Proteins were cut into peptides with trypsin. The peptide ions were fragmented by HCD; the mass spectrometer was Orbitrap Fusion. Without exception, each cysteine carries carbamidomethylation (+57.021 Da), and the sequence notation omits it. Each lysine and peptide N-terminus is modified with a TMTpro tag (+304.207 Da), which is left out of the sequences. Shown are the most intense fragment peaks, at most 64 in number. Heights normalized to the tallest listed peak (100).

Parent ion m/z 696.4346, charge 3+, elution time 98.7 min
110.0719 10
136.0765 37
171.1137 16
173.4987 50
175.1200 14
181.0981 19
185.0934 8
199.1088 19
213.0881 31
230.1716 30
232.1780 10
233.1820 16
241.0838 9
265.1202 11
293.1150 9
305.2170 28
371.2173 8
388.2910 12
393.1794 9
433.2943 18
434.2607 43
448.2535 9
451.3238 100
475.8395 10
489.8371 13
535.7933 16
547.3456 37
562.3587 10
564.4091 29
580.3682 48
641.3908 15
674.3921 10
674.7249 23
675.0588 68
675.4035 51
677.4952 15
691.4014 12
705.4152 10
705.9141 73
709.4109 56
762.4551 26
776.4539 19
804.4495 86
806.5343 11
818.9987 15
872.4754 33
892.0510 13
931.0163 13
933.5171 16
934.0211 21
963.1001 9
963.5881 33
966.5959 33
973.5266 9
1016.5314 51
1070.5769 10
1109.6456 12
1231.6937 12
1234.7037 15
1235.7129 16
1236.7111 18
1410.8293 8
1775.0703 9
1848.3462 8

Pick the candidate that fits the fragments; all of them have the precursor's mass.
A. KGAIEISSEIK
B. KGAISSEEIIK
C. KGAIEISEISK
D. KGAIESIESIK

It's B: KGAISSEEIIK. Matched b and y ions stand at 8 for A, 12 for B, 6 for C and 7 for D.

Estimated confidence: confident, 99%
Assigned peaks: 451.3238: y1 +K, 564.4091: y2 +I, 677.4952: y3 +I, 806.5343: y4 +E, 1109.6456: y7 +SSE, 433.2943: b3++ +KGA, 489.8371: b4++ +I, 641.3908: b7++ +SSE, 1410.8293: b8 +E, 705.9141: b8++, 762.4551: b9++ +I, 818.9987: b10++ +I, 305.2170: intact tag